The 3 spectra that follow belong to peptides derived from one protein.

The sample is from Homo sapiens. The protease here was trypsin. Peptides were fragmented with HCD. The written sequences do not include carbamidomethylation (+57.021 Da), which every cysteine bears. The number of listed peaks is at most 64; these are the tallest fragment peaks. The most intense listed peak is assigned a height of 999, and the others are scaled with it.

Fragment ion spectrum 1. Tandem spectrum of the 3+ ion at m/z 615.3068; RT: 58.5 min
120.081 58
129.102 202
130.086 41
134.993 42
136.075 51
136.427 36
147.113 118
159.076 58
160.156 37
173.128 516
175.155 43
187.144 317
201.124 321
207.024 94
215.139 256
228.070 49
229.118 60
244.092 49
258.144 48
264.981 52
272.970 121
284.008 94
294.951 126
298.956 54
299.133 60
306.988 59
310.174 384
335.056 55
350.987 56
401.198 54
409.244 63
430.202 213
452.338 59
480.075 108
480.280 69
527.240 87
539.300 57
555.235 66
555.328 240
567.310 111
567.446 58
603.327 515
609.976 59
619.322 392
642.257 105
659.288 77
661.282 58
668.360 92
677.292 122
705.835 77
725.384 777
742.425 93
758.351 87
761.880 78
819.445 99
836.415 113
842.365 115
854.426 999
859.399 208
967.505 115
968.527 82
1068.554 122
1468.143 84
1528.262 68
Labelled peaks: 129.102 -> y1-H2O+, 130.086 -> y1-NH3+, 136.075 -> imm. Y, 147.113 -> y1+, 159.076 -> internal AS, 173.128 -> a2+, 187.144 -> internal TI-CO, 201.124 -> b2+, 215.139 -> internal TI, 258.144 -> b3+, 310.174 -> y2+, 409.244 -> y3+, 480.280 -> y4+, 567.310 -> y5+, 619.322 -> y12-NH3++, 659.288 -> b7-H2O+, 668.360 -> y6+, 677.292 -> b7+, 725.384 -> y7+, 758.351 -> b8-H2O+, 836.415 -> y8-H2O+, 854.426 -> y8+, 859.399 -> b9-H2O+, 967.505 -> y9+, 1068.554 -> y10+
Interpretation: SLGM[+15.9949]NASVTIEGTSAVYK
How sure: 99%

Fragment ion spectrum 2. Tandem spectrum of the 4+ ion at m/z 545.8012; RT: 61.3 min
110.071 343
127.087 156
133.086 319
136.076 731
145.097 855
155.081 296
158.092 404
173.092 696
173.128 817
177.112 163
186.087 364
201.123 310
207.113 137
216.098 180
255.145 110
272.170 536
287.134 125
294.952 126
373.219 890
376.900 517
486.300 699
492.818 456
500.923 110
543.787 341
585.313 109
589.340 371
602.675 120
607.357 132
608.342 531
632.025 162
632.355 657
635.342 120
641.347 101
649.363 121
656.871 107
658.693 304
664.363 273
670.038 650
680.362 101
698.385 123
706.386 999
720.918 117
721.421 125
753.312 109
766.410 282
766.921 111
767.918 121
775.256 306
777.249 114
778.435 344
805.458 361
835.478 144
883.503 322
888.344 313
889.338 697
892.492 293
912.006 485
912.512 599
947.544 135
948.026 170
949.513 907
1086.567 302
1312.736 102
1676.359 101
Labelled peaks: 110.071 -> imm. H, 136.076 -> imm. Y, 145.097 -> a2+, 155.081 -> b2-H2O+, 158.092 -> y1-NH3+, 173.092 -> b2+, 186.087 -> internal NA, 216.098 -> internal TN, 255.145 -> y2-NH3+, 272.170 -> y2+, 287.134 -> b3+, 373.219 -> y3+, 486.300 -> y4+, 543.787 -> y10++, 589.340 -> y16+++, 608.342 -> y17+++, 632.025 -> y18+++, 649.363 -> y5+, 656.871 -> y12++, 670.038 -> y19+++, 706.386 -> y6+, 720.918 -> y13++, 721.421 -> y13++ M+1, 766.410 -> b16++, 778.435 -> y14++, 805.458 -> y7+, 883.503 -> y16++, 892.492 -> y8+, 912.006 -> y17++, 912.512 -> y17++ M+1, 947.544 -> y18++, 949.513 -> y9+, 1086.567 -> y10+, 1312.736 -> y12+
Interpretation: ATNAGPLDKILHGSVGYLTPR
How sure: 99%

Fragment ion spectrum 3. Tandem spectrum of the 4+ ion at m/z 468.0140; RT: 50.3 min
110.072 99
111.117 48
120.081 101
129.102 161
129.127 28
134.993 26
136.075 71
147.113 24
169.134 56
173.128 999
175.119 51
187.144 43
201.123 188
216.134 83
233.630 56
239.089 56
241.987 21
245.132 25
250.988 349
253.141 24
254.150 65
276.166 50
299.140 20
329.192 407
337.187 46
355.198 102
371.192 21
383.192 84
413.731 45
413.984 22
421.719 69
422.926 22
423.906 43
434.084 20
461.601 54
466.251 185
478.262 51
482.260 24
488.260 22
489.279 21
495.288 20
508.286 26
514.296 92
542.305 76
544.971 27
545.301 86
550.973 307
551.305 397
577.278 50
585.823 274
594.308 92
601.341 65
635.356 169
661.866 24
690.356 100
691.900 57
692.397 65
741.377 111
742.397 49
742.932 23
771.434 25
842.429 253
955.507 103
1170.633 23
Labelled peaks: 110.072 -> imm. H, 120.081 -> imm. F, 173.128 -> a2+, 175.119 -> y1+, 201.123 -> b2+, 216.134 -> internal SK, 233.630 -> y4++, 329.192 -> y3+, 371.192 -> y6++, 421.719 -> y7++, 423.906 -> y11+++, 461.601 -> y12+++, 466.251 -> y4+, 478.262 -> y8++, 495.288 -> y13+++, 514.296 -> b14+++, 542.305 -> y9++, 577.278 -> y5-NH3+, 585.823 -> y10++, 594.308 -> y5+, 635.356 -> y11++, 691.900 -> y12++, 692.397 -> y12++ M+1, 741.377 -> y6+, 842.429 -> y7+, 955.507 -> y8+, 1170.633 -> y10+
Interpretation: SLQGTLVSKITFQHPGR
How sure: 99%

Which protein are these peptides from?
Mediator of RNA polymerase II transcription subunit 1 (MED1, Q15648).